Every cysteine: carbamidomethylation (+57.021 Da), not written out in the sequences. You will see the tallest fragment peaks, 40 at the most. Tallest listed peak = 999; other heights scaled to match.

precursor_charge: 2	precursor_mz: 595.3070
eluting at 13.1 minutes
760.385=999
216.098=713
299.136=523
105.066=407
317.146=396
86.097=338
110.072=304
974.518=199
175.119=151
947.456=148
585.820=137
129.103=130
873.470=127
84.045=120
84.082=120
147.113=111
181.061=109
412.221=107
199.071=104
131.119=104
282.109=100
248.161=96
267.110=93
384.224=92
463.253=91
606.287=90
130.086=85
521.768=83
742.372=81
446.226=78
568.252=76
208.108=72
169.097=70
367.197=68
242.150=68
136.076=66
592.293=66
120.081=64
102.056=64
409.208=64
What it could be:
1) SQTLPAEGSATK | 99%
Modifications: none
Elemental formula: C49H84N14O20
Calculated mass: 1188.5986 Da
Mass error: +0.7 ppm
Intensity explained: 67%
Cleavages seen: 7 of 11
Peak annotations:
84.045,imm. E-H2O
84.082,imm. K-NH3
86.097,imm. L/I
102.056,imm. E
129.103,y1-H2O
130.086,y1-NH3
147.113,y1
169.097,int(PA)
199.071,b2-NH3
216.098,b2
248.161,y2
299.136,b3-H2O
317.146,b3
412.221,b4-H2O
446.226,y5-NH3
463.253,y5
592.293,y6
742.372,y8-H2O
760.385,y8
873.470,y9
974.518,y10

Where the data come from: Digestion was done with trypsin. Fragmentation by HCD.